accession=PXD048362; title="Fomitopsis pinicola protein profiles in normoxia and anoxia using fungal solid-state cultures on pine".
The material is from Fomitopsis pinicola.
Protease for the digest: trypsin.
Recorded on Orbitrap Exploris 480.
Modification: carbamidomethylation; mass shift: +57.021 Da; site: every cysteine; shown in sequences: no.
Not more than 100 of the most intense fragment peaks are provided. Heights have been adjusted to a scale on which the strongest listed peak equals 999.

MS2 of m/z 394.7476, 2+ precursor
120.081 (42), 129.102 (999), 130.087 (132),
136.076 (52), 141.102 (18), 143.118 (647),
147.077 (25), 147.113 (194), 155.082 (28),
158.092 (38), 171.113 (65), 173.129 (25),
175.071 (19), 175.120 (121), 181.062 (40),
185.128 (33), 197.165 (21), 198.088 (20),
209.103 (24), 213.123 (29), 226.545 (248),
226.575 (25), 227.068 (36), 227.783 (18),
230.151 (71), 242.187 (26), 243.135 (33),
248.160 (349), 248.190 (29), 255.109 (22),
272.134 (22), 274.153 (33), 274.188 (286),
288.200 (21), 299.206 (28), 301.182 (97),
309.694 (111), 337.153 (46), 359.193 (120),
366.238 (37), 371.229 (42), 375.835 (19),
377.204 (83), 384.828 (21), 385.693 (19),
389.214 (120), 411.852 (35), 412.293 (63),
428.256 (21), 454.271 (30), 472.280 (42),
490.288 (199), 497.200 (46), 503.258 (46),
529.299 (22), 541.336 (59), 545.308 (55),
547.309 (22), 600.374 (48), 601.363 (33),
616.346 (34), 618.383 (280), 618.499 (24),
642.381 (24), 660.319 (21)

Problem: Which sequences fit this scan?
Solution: GLKIETK - 0.99

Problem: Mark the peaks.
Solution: y1-H2O at 129.102; y1-NH3 at 130.087; a2 at 143.118; y1 at 147.113; b2 at 171.113; y2-H2O at 230.151; int. LK at 242.187; int. IE at 243.135; y2 at 248.160; b3 at 299.206; y5-NH3(2+) at 301.182; y5(2+) at 309.694; y3-H2O at 359.193; y6(2+) at 366.238; int. KIE at 371.229; y3 at 377.204; b4 at 412.293; y4-H2O at 472.280; y4 at 490.288; b5 at 541.336; y5-H2O at 600.374; y5-NH3 at 601.363; y5 at 618.383; b6 at 642.381

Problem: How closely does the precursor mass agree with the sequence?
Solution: We calculate m/z 394.7475, so the error is +0.4 ppm.

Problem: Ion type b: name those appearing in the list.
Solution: b2, b3, b4, b5 and b6.